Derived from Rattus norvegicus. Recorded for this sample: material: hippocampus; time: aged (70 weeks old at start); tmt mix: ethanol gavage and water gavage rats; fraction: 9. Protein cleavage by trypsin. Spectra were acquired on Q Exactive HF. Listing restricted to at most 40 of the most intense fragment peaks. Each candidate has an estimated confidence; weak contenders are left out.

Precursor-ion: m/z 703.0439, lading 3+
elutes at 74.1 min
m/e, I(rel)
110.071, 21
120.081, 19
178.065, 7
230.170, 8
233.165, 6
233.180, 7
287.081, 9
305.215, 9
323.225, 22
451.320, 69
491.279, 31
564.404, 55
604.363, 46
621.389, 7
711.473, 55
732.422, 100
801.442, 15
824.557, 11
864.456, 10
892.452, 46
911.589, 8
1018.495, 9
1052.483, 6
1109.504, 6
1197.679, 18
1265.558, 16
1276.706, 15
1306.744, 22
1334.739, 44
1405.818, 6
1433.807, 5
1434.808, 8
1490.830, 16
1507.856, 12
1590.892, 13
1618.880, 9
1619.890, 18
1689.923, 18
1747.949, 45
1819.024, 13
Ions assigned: 732.422 b(4), 451.320 y(1), 564.404 y(2), 711.473 y(3), 604.363 b(3), 892.452 b(5), 491.279 b(2), 120.081 imm F, 1265.558 b(9)-H2O, 824.557 y(4), 864.456 a(5), 305.215 intact tag, 911.589 y(5), 1109.504 b(7), 1052.483 b(6)
Proposed sequence: (tmtpro)-GELQC(cam)C(cam)GSSLFLK(tmtpro) [99%]
Formula: C79[13C]14H153N19[15N]4O27S2 | Error: -0.0 ppm | Intensity explained: 57% | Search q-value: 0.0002 | Protein: Phospholipid-transporting ATPase ABCA3 (Abca3, A0A0G2K1Q8) | Protein positions: 739-751